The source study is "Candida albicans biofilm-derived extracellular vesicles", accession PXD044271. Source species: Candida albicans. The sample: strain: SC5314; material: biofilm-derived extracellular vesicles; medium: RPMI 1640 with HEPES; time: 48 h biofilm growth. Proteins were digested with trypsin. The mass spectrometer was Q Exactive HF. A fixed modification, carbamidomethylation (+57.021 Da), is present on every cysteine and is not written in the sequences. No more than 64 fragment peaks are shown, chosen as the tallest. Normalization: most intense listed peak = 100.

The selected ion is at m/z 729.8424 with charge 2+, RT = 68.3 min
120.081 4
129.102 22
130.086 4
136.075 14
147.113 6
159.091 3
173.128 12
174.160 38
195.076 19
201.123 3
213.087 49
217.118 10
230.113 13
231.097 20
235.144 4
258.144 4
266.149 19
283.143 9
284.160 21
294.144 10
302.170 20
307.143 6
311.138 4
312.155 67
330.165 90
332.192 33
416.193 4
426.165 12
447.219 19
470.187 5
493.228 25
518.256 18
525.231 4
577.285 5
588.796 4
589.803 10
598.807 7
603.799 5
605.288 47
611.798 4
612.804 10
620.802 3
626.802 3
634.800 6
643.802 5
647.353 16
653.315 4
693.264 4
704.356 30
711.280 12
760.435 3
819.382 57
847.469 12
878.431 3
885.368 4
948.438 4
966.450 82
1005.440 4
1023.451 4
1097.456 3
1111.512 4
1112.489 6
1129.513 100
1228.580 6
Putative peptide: (ac)-STVYFDVSADGQK
Estimated confidence: very strong
Modified residues: acetylation on the N-terminus
Molecular formula: C64H95N15O24
Monoisotopic mass: 1457.6674 Da
Mass error: +1.9 ppm
Explained intensity: 74%
Bond coverage: 10 of 12
Source protein: Peptidyl-prolyl cis-trans isomerase (CYP1, P22011)
Residues: 2-14
Stretches of unproven order: S1-T2, G11-Q12
Peaks accounted for: {"120.081": "imm. F", "129.102": "y1-H2O", "130.086": "y1-NH3", "136.075": "imm. Y", "147.113": "y1", "173.128": "int. TV-CO", "201.123": "int. TV", "213.087": "b2-H2O", "231.097": "b2", "258.144": "y2-NH3", "283.143": "int. YF-CO", "294.144": "y6-H2O 2+", "302.170": "a3", "311.138": "int. YF", "312.155": "b3-H2O", "330.165": "b3", "332.192": "y3", "426.165": "int. YFD", "447.219": "y4", "493.228": "b4", "518.256": "y5", "525.231": "int. VYFD", "605.288": "y6", "704.356": "y7", "819.382": "y8", "948.438": "y9-H2O", "966.450": "y9", "1111.512": "y10-H2O", "1112.489": "y10-NH3", "1129.513": "y10", "1228.580": "y11"}